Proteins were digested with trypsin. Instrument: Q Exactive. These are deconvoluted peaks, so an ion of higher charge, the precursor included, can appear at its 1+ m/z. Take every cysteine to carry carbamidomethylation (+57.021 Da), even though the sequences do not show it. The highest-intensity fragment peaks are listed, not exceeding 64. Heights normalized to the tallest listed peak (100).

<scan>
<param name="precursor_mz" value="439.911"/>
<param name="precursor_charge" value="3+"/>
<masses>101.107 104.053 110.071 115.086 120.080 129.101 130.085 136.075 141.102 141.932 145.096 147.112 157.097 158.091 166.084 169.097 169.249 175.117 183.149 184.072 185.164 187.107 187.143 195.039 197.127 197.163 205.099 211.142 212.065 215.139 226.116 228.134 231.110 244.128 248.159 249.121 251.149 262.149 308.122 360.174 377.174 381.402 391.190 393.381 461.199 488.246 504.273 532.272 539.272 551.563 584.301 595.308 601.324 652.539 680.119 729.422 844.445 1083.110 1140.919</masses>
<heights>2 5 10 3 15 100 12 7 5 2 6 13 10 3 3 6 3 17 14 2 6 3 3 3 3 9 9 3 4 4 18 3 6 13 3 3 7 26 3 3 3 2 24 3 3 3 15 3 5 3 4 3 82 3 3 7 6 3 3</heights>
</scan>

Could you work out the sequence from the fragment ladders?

Precursor record: m/z 439.911 | charge 3+ | neutral mass 1316.711 Da.

y ions in order from the C-terminus, measured from water plus a proton (19.018):
y1 175.117: +156.099 = R
y2 262.149: +87.032 = S
y3 391.190: +129.041 = E
y4 504.273: +113.083 = L/I
y5 601.324: +97.051 = P
y6 729.422: +128.098 = K
y7 844.445: +115.023 = D
Final y -> MH+: 473.27 = a gap of unknown composition

Together the steps give <473.27>DKPLESR, with each open stretch written as its mass. Any L could be I.

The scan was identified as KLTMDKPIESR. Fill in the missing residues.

473.27 = KLTM (calculated 473.267)
Calculated mass 1316.712 Da; observed 1316.711 Da.

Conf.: confident, 99%
Fragment ions:
y5+	601.324
y2+	262.149
y3+	391.190
y1+	175.117
y4+	504.273
y4-NH3++	244.128
y6+	729.422
y7+	844.445
immonium M	104.053
y5-NH3+	584.301
y10++	595.308
y8++	488.246
y1-NH3+	158.091
a1+	101.107